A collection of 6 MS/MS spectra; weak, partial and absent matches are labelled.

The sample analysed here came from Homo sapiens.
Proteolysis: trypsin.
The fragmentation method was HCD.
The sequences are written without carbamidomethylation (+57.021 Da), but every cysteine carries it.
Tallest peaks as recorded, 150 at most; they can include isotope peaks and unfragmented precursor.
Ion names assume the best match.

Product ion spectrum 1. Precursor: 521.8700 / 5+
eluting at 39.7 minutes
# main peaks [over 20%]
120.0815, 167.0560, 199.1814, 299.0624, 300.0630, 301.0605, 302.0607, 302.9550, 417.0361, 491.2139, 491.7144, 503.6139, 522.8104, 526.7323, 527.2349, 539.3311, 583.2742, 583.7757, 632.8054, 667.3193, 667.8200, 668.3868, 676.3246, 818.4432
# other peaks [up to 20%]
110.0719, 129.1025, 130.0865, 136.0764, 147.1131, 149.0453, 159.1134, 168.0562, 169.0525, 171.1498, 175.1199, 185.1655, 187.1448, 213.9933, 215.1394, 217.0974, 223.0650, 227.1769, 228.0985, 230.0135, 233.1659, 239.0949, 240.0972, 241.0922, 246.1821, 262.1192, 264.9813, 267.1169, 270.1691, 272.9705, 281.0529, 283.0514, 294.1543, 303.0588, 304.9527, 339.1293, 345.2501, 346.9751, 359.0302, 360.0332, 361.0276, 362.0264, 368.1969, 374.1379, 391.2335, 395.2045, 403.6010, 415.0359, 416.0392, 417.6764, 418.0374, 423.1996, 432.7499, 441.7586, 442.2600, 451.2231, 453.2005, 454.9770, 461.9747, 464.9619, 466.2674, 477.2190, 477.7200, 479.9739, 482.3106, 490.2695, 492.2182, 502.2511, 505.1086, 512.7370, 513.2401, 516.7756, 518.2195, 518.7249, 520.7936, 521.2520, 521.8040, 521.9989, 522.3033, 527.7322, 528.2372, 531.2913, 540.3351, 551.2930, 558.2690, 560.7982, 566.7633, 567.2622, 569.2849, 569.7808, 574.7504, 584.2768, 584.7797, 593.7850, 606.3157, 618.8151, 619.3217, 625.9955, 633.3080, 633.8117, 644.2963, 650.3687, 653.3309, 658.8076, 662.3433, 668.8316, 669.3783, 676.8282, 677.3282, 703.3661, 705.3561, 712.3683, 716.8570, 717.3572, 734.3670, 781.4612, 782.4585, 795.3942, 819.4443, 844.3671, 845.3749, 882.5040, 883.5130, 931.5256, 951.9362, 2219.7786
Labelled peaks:
  147.1131 y1
  246.1821 y2
  345.2501 y3
  482.3106 y4
  539.3311 y5
  270.1691 y5 2+
  781.4612 y7
  391.2335 y7 2+
  882.5040 y8
  441.7586 y8 2+
  262.1192 b2
  844.3671 b8
  491.2139 b9 2+
  526.7323 b10 2+
  583.2742 b11 2+
  632.8054 b12 2+
  676.3246 b13 2+
  451.2231 b13 3+
  129.1025 y1-H2O
  130.0865 y1-NH3
  650.3687 y6-H2O
  432.7499 y8-H2O 2+
  518.2195 b10-NH3 2+
  667.3193 b13-H2O 2+
  716.8570 b14-H2O 2+
  294.1543 int. GHV
  423.1996 int. EGHV
  110.0719 immonium H
  120.0815 immonium F
  442.2600 y8 2+ isotope
  491.7144 b9 2+ isotope
  492.2182 b9 2+ 2nd isotope
  518.7249 b10-NH3 2+ isotope
  527.2349 b10 2+ isotope
  527.7322 b10 2+ 2nd isotope
  528.2372 b10 2+ 3rd isotope
  540.3351 y5 isotope
  583.7757 b11 2+ isotope
  584.2768 b11 2+ 2nd isotope
  584.7797 b11 2+ 3rd isotope
  633.3080 b12 2+ isotope
  633.8117 b12 2+ 2nd isotope
  667.8200 b13-H2O 2+ isotope
  676.8282 b13 2+ isotope
  677.3282 b13 2+ 2nd isotope
  717.3572 b14-H2O 2+ isotope
  782.4585 y7 isotope
  845.3749 b8 isotope
  883.5130 y8 isotope
Peptide matches:
1. FNSHESAAHAIVSVNGTTIEGHVVK at M+1, 80%
2. FNSHESAAHAIVSVN[+0.9840]GTTIEGHVVK, 10%
Organism: Homo sapiens

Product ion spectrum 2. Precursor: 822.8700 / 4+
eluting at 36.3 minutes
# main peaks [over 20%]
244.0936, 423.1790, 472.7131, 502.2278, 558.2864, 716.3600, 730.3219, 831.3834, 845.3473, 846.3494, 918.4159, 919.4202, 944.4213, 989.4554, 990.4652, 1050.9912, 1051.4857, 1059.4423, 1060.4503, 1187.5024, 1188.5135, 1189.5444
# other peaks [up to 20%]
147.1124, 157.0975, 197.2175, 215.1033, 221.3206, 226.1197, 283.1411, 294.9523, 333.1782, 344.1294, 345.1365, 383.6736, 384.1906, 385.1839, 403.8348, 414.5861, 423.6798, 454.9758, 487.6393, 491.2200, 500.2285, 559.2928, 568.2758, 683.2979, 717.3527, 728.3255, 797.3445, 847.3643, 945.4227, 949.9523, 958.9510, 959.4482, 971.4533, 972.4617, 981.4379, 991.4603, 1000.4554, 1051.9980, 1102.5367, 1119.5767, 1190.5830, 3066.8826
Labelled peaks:
  147.1124 y1
  333.1782 y3
  558.2864 y5
  716.3600 y7
  831.3834 y8
  918.4159 y9
  989.4554 y10
  1102.5367 y11
  958.9510 y19 2+
  1050.9912 y21 2+
  502.2278 b4
  730.3219 b6
  845.3473 b7
  423.1790 b7 2+
  944.4213 b8
  472.7131 b8 2+
  1059.4423 b9
  1187.5024 b10
  971.4533 y10-H2O
  949.9523 y19-H2O 2+
  215.1033 int. DV
  226.1197 int. QP
  244.0936 int. DQ
  283.1411 int. PQG
  344.1294 int. PMD
  384.1906 int. PSAQ
  568.2758 int. PSPSAQ
  423.6798 b7 2+ isotope
  559.2928 y5 isotope
  846.3494 b7 isotope
  919.4202 y9 isotope
  945.4227 b8 isotope
  959.4482 y19 2+ isotope
  972.4617 y10-H2O isotope
  990.4652 y10 isotope
  991.4603 y10 2nd isotope
  1051.4857 y21 2+ isotope
  1060.4503 b9 isotope
  1188.5135 b10 isotope
Peptide matches:
1. REESPMDVDQPSPSAQDTQSIASDGTPQGEK at M+1, 80%

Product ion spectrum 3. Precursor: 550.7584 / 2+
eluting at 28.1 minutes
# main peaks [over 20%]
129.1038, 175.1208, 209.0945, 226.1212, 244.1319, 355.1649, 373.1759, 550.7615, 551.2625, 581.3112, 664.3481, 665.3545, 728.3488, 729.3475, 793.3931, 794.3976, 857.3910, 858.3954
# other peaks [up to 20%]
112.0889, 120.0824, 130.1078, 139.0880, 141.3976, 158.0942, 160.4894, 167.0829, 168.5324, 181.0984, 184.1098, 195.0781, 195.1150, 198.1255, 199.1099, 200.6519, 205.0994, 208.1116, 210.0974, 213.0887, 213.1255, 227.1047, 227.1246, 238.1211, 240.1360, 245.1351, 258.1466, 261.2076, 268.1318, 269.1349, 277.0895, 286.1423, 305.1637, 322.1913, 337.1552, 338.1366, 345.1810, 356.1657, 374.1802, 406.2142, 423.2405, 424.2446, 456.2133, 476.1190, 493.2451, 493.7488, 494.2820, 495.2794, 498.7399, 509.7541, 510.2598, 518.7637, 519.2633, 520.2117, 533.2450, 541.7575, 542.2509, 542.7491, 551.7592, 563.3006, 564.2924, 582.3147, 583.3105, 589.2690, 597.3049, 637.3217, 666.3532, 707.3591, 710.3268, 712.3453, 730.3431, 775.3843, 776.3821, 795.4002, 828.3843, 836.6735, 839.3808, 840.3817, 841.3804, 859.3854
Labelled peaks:
  175.1208 y1
  322.1913 y2
  423.2405 y3
  494.2820 y4
  581.3112 y5
  728.3488 y6
  857.3910 y7
  493.2451 y8 2+
  244.1319 b2
  373.1759 b3
  520.2117 b4
  158.0942 y1-NH3
  305.1637 y2-NH3
  406.2142 y3-NH3
  563.3006 y5-H2O
  664.3481 y6-CH4SO
  793.3931 y7-CH4SO
  839.3808 y7-H2O
  226.1212 b2-H2O
  227.1047 b2-NH3
  355.1649 b3-H2O
  456.2133 b4-CH4SO
  345.1810 a3
  518.7637 p-CH4SO 2+
  541.7575 p-H2O 2+
  542.2509 p-NH3 2+
  550.7615 p 2+
  240.1360 int. KE-H2O
  258.1466 int. KE
  277.0895 int. EM[+15.9949]
  112.0889 immonium R-NH3
  120.0824 immonium F
  227.1246 b2-H2O isotope
  245.1351 b2 isotope
  356.1657 b3-H2O isotope
  374.1802 b3 isotope
  424.2446 y3 isotope
  493.7488 y8 2+ isotope
  519.2633 p-CH4SO 2+ isotope
  542.7491 p-NH3 2+ isotope
  551.2625 p 2+ isotope
  551.7592 p 2+ 2nd isotope
  582.3147 y5 isotope
  665.3545 y6-CH4SO isotope
  666.3532 y6-CH4SO 2nd isotope
  729.3475 y6 isotope
  794.3976 y7-CH4SO isotope
  795.4002 y7-CH4SO 2nd isotope
  840.3817 y7-H2O isotope
  858.3954 y7 isotope
Peptide matches:
1. DKEM[+15.9949]SATFR, 99%
Theoretical neutral mass: 1099.4968 Da
Explained intensity: 75%
Organism: Homo sapiens

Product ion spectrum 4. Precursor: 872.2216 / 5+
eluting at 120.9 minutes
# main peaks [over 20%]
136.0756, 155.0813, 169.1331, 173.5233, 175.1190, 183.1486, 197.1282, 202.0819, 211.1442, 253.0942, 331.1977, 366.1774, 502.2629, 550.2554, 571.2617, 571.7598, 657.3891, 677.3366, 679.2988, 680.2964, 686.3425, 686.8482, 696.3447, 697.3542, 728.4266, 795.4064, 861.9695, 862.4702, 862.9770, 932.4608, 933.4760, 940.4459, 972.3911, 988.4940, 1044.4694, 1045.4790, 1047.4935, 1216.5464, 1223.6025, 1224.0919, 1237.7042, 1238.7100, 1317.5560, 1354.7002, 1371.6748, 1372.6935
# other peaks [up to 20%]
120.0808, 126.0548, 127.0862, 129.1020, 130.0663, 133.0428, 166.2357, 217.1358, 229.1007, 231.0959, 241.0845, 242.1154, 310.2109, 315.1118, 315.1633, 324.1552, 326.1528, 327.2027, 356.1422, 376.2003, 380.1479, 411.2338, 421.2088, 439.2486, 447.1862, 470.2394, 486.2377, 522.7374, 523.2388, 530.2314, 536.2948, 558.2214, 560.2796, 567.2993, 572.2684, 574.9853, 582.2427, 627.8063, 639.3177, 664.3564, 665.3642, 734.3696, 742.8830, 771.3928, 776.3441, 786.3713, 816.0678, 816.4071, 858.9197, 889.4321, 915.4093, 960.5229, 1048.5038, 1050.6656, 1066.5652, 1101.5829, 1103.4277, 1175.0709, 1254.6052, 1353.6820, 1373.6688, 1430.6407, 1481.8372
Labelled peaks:
  175.1190 y1
  502.2629 y4
  639.3177 y5
  696.3447 y6
  795.4064 y7
  932.4608 y8
  1047.4935 y9
  1371.6748 y12
  686.3425 y12 2+
  742.8830 y13 2+
  253.0942 b2
  366.1774 b3
  560.2796 b5
  786.3713 b7
  915.4093 b8
  1044.4694 b9
  522.7374 b9 2+
  571.2617 b10 2+
  1254.6052 b11
  627.8063 b11 2+
  1353.6820 b12
  677.3366 b12 2+
  734.3696 y13-NH3 2+
  310.2109 int. PLV
  315.1118 int. CGP
  324.1552 int. PPE
  326.1528 int. PPM
  356.1422 int. PEE
  421.2088 int. PPPE
  567.2993 int. PPMIQ
  582.2427 int. PPEEE
  133.0428 immonium C(cam)
  136.0756 immonium Y
  523.2388 b9 2+ isotope
  571.7598 b10 2+ isotope
  686.8482 y12 2+ isotope
  697.3542 y6 isotope
  1045.4790 b9 isotope
  1048.5038 y9 isotope
Peptide matches:
1. DHLPPPEEEPLVLMCGPPPMIQYACLPNLDHVGHPTER at M+1, 80%
2. DHLPPPEEEPLVLMCGPPPMIQ[+0.9840]YACLPNLDHVGHPTER, 10%
Organism: Homo sapiens

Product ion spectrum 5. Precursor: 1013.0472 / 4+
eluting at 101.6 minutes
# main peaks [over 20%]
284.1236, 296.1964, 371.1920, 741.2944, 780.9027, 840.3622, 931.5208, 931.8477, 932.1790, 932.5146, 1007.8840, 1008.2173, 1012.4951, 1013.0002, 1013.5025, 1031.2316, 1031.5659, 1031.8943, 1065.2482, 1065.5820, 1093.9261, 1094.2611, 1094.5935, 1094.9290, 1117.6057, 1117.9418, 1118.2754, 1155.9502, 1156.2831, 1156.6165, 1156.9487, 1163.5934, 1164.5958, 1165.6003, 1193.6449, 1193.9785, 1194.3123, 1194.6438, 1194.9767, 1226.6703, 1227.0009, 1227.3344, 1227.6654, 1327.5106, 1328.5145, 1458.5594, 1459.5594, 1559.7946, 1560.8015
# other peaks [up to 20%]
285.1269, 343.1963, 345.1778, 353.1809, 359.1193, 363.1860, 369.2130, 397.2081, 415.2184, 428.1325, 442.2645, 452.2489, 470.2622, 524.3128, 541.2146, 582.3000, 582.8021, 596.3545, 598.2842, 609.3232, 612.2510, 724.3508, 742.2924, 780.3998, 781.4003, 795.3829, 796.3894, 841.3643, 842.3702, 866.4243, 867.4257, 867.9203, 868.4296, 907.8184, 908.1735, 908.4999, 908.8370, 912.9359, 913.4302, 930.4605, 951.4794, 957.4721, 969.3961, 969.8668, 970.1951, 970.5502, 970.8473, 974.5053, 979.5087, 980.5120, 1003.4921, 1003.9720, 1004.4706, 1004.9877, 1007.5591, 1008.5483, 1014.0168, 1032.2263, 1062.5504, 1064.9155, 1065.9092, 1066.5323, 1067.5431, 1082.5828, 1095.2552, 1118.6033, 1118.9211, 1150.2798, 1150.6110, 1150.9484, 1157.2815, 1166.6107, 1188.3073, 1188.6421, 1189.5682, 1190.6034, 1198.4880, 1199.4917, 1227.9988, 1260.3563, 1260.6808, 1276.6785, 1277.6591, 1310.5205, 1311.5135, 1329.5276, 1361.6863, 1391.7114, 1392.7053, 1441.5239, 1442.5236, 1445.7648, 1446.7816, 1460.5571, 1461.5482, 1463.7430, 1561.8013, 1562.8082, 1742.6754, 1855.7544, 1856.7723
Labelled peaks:
  596.3545 y5
  931.5208 y25 3+
  969.8668 y26 3+
  1007.5591 y27 3+
  1031.2316 y28 3+
  1064.9155 y29 3+
  1093.9261 y30 3+
  1117.6057 y31 3+
  1155.9502 y32 3+
  1193.6449 y33 3+
  1226.6703 y34 3+
  371.1920 b4
  470.2622 b5
  957.4721 b10
  979.5087 y8-H2O
  980.5120 y8-NH3
  1445.7648 y26-NH3 2+
  353.1809 b4-H2O
  452.2489 b5-H2O
  343.1963 a4
  442.2645 a5
  284.1236 int. DAP
  296.1964 int. PVV
  397.2081 int. IDAP
  524.3128 int. PVVID
  285.1269 int. DAP isotope
  931.8477 y25 3+ isotope
  932.1790 y25 3+ 2nd isotope
  932.5146 y25 3+ 3rd isotope
  970.1951 y26 3+ isotope
  1031.5659 y28 3+ isotope
  1031.8943 y28 3+ 2nd isotope
  1032.2263 y28 3+ 3rd isotope
  1065.2482 y29 3+ isotope
  1065.5820 y29 3+ 2nd isotope
  1065.9092 y29 3+ 3rd isotope
  1094.2611 y30 3+ isotope
  1094.5935 y30 3+ 2nd isotope
  1094.9290 y30 3+ 3rd isotope
  1117.9418 y31 3+ isotope
  1118.2754 y31 3+ 2nd isotope
  1118.6033 y31 3+ 3rd isotope
  1156.2831 y32 3+ isotope
  1156.6165 y32 3+ 2nd isotope
  1156.9487 y32 3+ 3rd isotope
  1193.9785 y33 3+ isotope
  1194.3123 y33 3+ 2nd isotope
  1194.6438 y33 3+ 3rd isotope
  1227.0009 y34 3+ isotope
  1227.3344 y34 3+ 2nd isotope
  1227.6654 y34 3+ 3rd isotope
Peptide matches:
1. SSPVVIDASTAIDAPSNLRFLATTPNSLLVSWQPPRAR at M+1, 85%
Theoretical neutral mass: 4047.1542 Da
Explained intensity: 56%
Organism: Homo sapiens

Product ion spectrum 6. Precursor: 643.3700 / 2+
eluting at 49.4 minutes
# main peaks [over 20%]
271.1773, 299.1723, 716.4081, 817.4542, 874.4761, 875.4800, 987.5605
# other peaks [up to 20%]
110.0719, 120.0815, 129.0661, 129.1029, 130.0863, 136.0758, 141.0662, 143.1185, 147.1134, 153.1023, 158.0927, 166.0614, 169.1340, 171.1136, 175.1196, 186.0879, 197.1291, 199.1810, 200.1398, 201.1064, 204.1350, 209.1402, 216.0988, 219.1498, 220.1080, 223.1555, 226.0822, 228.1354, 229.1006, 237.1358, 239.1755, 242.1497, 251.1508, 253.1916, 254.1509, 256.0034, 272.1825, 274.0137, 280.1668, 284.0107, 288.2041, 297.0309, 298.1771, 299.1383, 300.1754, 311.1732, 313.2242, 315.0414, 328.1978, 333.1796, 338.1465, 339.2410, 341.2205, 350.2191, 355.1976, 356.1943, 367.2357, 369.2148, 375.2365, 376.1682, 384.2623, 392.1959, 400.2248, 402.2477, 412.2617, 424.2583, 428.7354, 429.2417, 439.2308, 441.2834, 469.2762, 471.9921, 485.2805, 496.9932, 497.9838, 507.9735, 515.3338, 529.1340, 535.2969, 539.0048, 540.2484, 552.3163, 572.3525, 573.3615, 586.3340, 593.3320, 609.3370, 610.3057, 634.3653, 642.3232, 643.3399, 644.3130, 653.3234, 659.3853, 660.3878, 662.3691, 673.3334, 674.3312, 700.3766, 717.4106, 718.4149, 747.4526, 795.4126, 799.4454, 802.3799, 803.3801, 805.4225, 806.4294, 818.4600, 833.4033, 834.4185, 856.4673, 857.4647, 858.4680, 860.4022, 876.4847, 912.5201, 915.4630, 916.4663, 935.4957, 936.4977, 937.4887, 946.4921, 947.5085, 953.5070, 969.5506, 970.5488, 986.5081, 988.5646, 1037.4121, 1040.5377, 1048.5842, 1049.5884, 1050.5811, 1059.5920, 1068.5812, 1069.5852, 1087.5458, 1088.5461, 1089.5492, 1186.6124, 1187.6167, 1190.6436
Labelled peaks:
  175.1196 y1
  288.2041 y2
  402.2477 y3
  515.3338 y4
  572.3525 y5
  659.3853 y6
  716.4081 y7
  817.4542 y8
  874.4761 y9
  987.5605 y10
  129.0661 b2
  186.0879 b3
  299.1723 b4
  469.2762 b6
  271.1773 y2-NH3
  799.4454 y8-H2O
  400.2248 y8-H2O 2+
  856.4673 y9-H2O
  428.7354 y9-H2O 2+
  969.5506 y10-H2O
  485.2805 y10-H2O 2+
  552.3163 b7-H2O
  609.3370 b8-H2O
  158.0927 a3
  441.2834 a6
  634.3653 p-H2O 2+
  143.1185 int. GL-CO
  171.1136 int. GL
  200.1398 int. LN-CO
  216.0988 int. GTG
  228.1354 int. LN
  341.2205 int. LNL
  272.1825 y2-NH3 isotope
  300.1754 b4 isotope
  573.3615 y5 isotope
  660.3878 y6 isotope
  717.4106 y7 isotope
  718.4149 y7 2nd isotope
  818.4600 y8 isotope
  857.4647 y9-H2O isotope
  858.4680 y9-H2O 2nd isotope
  875.4800 y9 isotope
  876.4847 y9 2nd isotope
  970.5488 y10-H2O isotope
  988.5646 y10 isotope
Peptide matches:
1. AGGLLGTGSGLNLR, 99%
Theoretical neutral mass: 1284.7150 Da
Explained intensity: 58%
Organism: Homo sapiens